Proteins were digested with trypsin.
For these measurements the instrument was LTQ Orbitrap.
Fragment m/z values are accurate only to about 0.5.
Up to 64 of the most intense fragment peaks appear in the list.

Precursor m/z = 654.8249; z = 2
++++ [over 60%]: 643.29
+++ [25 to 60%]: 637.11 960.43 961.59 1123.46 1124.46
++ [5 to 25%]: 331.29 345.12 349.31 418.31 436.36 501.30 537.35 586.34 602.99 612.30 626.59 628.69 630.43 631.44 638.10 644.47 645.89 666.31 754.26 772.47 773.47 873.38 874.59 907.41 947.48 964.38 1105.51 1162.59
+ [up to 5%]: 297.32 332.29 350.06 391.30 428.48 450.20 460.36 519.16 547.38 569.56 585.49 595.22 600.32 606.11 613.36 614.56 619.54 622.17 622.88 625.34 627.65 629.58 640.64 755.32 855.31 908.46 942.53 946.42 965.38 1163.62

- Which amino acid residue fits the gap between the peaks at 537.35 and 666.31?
  The gap amounts to 128.96; the matching residue is glutamate (E) at residue mass 129.04.

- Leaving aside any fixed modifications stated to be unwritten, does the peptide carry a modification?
  No modification to report.

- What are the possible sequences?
  GKYSTEPSNPTK
Match probability: 0.99
Also possible: nothing close

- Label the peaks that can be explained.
  345.12: y3+; 643.29: y6+; 772.47: y7+; 873.38: y8+; 960.43: y9+; 1123.46: y10+; 349.31: b3+; 537.35: b5+; 666.31: b6+; 964.38: b9+; 1162.59: b11+; 625.34: y6-H2O+; 754.26: y7-H2O+; 855.31: y8-H2O+; 1105.51: y10-H2O+; 331.29: b3-H2O+; 418.31: b4-H2O+; 519.16: b5-H2O+; 946.42: b9-H2O+; 645.89: prec-H2O++; 644.47: y6+ isotope; 773.47: y7+ isotope; 961.59: y9+ isotope; 965.38: b9+ isotope; 1124.46: y10+ isotope; 1163.62: b11+ isotope

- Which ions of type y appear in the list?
  y3, y6, y7, y8, y9 and y10.

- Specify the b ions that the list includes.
  b3, b5, b6, b9 and b11.

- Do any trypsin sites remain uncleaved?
  1, C-terminal to K2.